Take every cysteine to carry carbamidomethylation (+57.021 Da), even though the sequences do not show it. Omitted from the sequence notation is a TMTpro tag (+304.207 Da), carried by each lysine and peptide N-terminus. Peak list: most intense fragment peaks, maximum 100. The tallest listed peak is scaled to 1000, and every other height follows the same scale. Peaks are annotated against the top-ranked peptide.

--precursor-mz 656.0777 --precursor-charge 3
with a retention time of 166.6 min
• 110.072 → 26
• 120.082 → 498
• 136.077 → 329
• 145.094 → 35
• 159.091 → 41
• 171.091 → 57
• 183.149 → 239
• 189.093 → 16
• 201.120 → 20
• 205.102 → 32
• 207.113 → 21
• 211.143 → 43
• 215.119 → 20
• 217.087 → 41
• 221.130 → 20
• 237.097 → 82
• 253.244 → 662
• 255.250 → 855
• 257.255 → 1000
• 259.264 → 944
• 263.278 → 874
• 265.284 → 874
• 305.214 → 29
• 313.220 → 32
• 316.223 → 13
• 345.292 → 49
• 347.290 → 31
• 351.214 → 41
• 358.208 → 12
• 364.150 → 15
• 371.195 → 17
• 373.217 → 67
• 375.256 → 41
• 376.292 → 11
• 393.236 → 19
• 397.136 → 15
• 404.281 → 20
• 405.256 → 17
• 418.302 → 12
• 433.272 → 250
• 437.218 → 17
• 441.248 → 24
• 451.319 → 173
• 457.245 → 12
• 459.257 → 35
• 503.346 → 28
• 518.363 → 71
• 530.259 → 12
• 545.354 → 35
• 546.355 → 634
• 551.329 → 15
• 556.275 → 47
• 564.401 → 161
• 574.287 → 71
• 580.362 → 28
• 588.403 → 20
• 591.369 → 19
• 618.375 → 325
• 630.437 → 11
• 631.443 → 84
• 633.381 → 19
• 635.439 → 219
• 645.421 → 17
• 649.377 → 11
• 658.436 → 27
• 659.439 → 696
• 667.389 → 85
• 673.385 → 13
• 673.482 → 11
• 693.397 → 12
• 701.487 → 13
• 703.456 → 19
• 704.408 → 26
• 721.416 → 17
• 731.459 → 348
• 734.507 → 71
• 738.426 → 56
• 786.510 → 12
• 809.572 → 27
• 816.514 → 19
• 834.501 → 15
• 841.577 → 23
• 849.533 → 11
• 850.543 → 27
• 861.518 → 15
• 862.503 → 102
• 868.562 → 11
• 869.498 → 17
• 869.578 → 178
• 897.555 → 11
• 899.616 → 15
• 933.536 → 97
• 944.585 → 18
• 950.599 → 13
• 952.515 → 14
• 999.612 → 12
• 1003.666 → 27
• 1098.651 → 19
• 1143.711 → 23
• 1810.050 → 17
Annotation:
ion	m/z
b3	659.439
b2	546.355
F immonium	120.082
b1	433.272
y3	635.439
b5	869.578
y1	451.319
y2	564.401
a3	631.443
y4	734.507
internal PIFTD	574.287
a2	518.363
internal PIFT	459.257
whole tag	305.214
a5	841.577
internal FTD	364.150
b6-NH3	999.612
y5	849.533
Best match: QLIPIFTDVALK
Chance of being right: 99%
PTMs: only the fixed ones
Formula: C81[13C]14H158N16[15N]4O23
Calculated monoisotopic mass: 1965.2160 Da
Error: -2.4 ppm
Matched intensity: 28%
Backbone bonds with an ion: 9 of 11
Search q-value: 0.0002
Source protein: General transcription factor 3C polypeptide 4 (Gtf3c4, G3IFQ2)
Location: 445-456
Precursor neutral mass: 1965.211 Da
Order not fixed by the main ion series: P4-I5, F6-T7
Probably co-isolated: VVDLMAYMASKE [z=3] - b2 503.346, y2 580.362, b3 618.375, y3 667.389, b4 731.459, y4 738.426, b5 862.503, b6 933.536

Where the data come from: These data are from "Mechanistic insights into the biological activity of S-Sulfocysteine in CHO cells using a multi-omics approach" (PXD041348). Organism(s): Cricetulus griseus. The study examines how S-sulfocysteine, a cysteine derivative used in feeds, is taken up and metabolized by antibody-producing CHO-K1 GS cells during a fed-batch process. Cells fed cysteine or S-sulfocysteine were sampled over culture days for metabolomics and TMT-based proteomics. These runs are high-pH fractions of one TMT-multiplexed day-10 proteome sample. The sample: run type: fraction series; strain: CHO-K1 GS; material: cells; extract: tryptic peptides, high pH reversed-phase fraction; fraction: fraction 4. Protease for the digest: trypsin. The mass spectrometer was timsTOF Pro.